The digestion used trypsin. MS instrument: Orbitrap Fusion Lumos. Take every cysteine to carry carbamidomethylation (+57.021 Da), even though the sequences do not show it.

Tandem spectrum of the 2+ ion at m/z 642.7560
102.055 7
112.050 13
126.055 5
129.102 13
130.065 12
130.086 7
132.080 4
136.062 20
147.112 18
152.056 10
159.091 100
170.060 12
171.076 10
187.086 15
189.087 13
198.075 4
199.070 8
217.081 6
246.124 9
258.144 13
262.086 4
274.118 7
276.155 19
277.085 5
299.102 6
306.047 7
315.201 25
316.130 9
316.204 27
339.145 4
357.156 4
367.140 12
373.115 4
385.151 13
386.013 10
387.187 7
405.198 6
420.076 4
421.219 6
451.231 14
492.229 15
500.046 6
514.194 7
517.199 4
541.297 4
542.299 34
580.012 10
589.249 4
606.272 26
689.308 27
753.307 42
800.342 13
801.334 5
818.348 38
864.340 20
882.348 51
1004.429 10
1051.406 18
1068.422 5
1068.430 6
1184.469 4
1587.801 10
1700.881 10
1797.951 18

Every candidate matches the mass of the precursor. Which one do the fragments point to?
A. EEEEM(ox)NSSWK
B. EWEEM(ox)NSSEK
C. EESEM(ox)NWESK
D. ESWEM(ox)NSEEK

Chosen: D (ESWEM(ox)NSEEK). The matched b and y ions number 1 for A, 3 for B, 1 for C and 9 for D.

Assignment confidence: 0.99
Interpreted peaks: y1 at 147.11, y2 at 276.16, y3 at 405.20, y4 at 492.23, y5 at 606.27, y6 at 753.31, y7 at 882.35, y8 at 1068.43, b2 at 217.08, y1-H2O at 129.10, y1-NH3 at 130.09, y2-H2O at 258.14, y3-H2O at 387.19, y5-NH3 at 589.25, y6-CH4SO at 689.31, y7-CH4SO at 818.35, y7-H2O at 864.34, y8-CH4SO at 1004.43, y8-NH3 at 1051.41, b2-H2O at 199.07, b3-H2O at 385.15, b4-H2O at 514.19, a1 at 102.06, a2 at 189.09, internal-SW-CO at 246.12, internal-M(ox)N at 262.09, internal-SW at 274.12, internal-EM(ox) at 277.09, internal-WE at 316.13, imm(W) at 159.09